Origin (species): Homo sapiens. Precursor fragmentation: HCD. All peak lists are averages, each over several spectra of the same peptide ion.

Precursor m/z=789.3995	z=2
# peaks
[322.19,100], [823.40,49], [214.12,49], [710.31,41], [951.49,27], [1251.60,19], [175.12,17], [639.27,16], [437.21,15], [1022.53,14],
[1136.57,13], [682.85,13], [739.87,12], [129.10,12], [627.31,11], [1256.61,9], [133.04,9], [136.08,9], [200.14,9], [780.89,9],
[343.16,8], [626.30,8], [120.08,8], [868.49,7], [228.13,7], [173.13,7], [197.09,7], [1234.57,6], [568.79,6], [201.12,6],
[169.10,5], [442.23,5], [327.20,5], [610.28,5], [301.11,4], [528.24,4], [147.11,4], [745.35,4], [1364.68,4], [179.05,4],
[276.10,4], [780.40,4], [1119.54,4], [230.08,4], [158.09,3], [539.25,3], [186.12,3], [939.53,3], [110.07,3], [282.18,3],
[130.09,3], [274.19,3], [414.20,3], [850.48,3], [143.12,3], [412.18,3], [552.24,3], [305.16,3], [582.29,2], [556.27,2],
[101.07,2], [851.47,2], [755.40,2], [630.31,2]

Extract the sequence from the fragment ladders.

For the precursor at m/z 789.3995 in charge state 2+, the neutral mass is 1576.784 Da.

We read the y series from the C-terminus, starting from water plus a proton (19.018):
y1 175.12: +156.10 = R
y2 322.19: +147.07 = F
y3 437.21: +115.02 = D
y4 552.24: +115.03 = D
y5 639.27: +87.03 = S
y6 710.31: +71.04 = A
y7 823.40: +113.09 = L/I
y8 951.49: +128.09 = K
y9 1022.53: +71.04 = A
y10 1136.57: +114.04 = N
y11 1251.60: +115.03 = D
y12 1364.68: +113.08 = L/I
Subtract the last y ion from the whole peptide (MH+): 213.11 = maybe G + R, or N + V; order not shown

Start at 1.007 (a proton) and follow the b series from the N-terminus:
b2 214.12: +213.11 = maybe G + R, or N + V; order not shown
b3 327.20: +113.08 = L/I
b4 442.23: +115.03 = D
b5 556.27: +114.04 = N
b6 627.31: +71.04 = A
b7 755.40: +128.09 = K
b8 868.49: +113.09 = L/I
b9 939.53: +71.04 = A
b 1256.61: +317.08 = an open gap
MH+ less water exceeds the last b ion by 303.17, corresponding to maybe F + R; order not shown

The steps fix [gap 213.11]LDNAKLASDDFR, where a mass stands for residues that they leave open. Mass does not tell L from I, so L stands for either.

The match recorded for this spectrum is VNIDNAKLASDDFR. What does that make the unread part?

213.11: VN, 213.111 by calculation
The whole peptide comes to 1576.785 Da, against 1576.784 measured.

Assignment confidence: near certain, 99%
Assignments: y1 = 175.12, y2 = 322.19, y3 = 437.21, y4 = 552.24, y5 = 639.27, y6 = 710.31, y7 = 823.40, y8 = 951.49, y9 = 1022.53, y10 = 1136.57, y10^2 = 568.79, y11 = 1251.60, y11^2 = 626.30, y12 = 1364.68, y12^2 = 682.85, y13^2 = 739.87, b2 = 214.12, b3 = 327.20, b4 = 442.23, b5 = 556.27, b6 = 627.31, b7 = 755.40, b8 = 868.49, b9 = 939.53, b12 = 1256.61, y1-NH3 = 158.09, y2-NH3 = 305.16, y10-NH3 = 1119.54, y11-NH3 = 1234.57, b2-NH3 = 197.09, b5-NH3 = 539.25, b6-NH3 = 610.28, b8-H2O = 850.48, b8-NH3 = 851.47, a2 = 186.12, parent-H2O^2 = 780.40, parent-NH3^2 = 780.89, internal-AK = 200.14, internal-NI = 228.13, internal-DN = 230.08, internal-DNA = 301.11, internal-NID = 343.16, internal-IDNA = 414.20, imm. F = 120.08